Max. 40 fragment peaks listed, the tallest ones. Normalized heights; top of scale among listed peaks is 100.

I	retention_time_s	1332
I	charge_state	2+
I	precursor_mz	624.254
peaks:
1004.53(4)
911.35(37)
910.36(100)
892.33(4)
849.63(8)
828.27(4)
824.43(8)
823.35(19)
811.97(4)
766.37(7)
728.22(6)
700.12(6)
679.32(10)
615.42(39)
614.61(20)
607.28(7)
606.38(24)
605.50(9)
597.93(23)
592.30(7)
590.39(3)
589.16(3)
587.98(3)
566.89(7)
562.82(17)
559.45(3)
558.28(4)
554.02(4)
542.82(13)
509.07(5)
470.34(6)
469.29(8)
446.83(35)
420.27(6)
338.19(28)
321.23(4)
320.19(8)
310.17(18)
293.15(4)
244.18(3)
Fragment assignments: 420.27: y3, 592.30: y5, 679.32: y6, 766.37: y7, 823.35: y8, 910.36: y9, 542.82: y10²⁺, 338.19: b2, 828.27: b8, 892.33: y9-H2O, 446.83: y9-H2O²⁺, 320.19: b2-H2O, 310.17: a2, 615.42: parent-H2O²⁺, 824.43: y8 M+1, 911.35: y9 M+1
Suggested sequence: YC[Propionamide]SGSSGDIC[Carbamidomethyl]K
Probability correct: 90%
Formula: C49H78N14O20S2 | Calculated monoisotopic mass: 1246.4958 Da | Matched intensity: 65% | Bond coverage: 7 of 10

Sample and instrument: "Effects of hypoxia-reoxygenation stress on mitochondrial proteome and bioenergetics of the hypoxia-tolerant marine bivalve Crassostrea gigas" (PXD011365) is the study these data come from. Species of origin: Magallana gigas. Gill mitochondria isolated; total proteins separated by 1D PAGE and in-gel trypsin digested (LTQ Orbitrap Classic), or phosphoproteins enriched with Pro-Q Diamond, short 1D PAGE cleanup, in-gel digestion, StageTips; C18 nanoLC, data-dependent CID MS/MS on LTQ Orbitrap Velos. Conditions of this sample: material: gill mitochondria; extract: phosphoprotein-enriched mitochondrial proteins. Proteins were cut into peptides with trypsin. Tandem mass spectra were obtained by CID. Low-resolution MS/MS; allow 0.5 m/z on fragment masses.